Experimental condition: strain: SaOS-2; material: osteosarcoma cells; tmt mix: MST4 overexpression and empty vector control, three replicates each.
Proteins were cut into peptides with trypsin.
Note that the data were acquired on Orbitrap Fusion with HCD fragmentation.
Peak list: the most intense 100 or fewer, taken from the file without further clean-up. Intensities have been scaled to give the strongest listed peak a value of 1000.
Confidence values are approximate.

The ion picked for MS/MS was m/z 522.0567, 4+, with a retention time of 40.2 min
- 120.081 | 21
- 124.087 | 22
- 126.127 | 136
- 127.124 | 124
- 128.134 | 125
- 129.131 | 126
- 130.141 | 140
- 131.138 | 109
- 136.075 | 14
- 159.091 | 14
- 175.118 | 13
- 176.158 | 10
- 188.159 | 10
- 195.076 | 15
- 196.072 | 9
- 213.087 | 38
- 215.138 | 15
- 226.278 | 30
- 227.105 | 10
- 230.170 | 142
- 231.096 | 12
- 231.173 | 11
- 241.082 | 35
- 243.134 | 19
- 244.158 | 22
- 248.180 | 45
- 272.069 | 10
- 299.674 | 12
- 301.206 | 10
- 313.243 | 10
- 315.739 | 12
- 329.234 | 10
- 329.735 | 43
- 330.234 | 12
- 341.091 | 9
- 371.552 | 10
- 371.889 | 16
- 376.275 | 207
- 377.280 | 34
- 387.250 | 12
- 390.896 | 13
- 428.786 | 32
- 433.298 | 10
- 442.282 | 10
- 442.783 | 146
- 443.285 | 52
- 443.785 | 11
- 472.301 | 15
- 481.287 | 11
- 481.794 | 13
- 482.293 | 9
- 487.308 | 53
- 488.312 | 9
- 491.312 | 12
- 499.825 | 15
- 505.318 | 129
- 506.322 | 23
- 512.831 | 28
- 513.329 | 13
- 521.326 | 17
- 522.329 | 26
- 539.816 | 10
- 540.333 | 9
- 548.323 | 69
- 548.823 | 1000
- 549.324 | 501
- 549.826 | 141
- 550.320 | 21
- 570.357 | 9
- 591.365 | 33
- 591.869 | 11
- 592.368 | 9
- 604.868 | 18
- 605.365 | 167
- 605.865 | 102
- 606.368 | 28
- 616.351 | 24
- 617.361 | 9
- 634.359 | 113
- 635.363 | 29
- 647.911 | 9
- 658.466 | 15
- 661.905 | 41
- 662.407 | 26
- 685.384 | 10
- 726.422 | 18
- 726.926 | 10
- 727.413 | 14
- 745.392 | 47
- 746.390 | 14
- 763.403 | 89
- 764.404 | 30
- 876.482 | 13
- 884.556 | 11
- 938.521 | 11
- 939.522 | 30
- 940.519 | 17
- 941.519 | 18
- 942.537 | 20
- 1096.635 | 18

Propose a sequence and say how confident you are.
(tmt)-AK(tmt)PEPDILEEEK(tmt)
Confidence: 99%

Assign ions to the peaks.
376.275 = y1; 505.318 = y2; 634.359 = y3; 763.403 = y4; 876.482 = y5; 301.206 = b1; 658.466 = b2; 329.735 = b2²⁺; 884.556 = b4; 442.783 = b4²⁺; 491.312 = b5²⁺; 1096.635 = b6; 548.823 = b6²⁺; 605.365 = b7²⁺; 661.905 = b8²⁺; 726.422 = b9²⁺; 487.308 = y2-H2O; 244.158 = y2-H2O²⁺; 616.351 = y3-H2O; 745.392 = y4-H2O; 539.816 = b6-H2O²⁺; 213.087 = internal PD; 215.138 = internal LE-CO; 243.134 = internal LE; 230.170 = intact tag; 126.127 = reporter ion; 127.124 = reporter ion; 128.134 = reporter ion; 129.131 = reporter ion; 130.141 = reporter ion; 131.138 = reporter ion; 231.173 = intact tag 13C; 330.234 = b2²⁺ 13C; 377.280 = y1 13C; 443.285 = b4²⁺ 13C; 443.785 = b4²⁺ 13C2; 488.312 = y2-H2O 13C; 506.322 = y2 13C; 549.324 = b6²⁺ 13C; 549.826 = b6²⁺ 13C2; 605.865 = b7²⁺ 13C; 606.368 = b7²⁺ 13C2; 635.363 = y3 13C; 662.407 = b8²⁺ 13C; 726.926 = b9²⁺ 13C; 746.390 = y4-H2O 13C; 764.404 = y4 13C

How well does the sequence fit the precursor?
Using the theoretical m/z of 522.0566, one obtains an error of +0.2 ppm.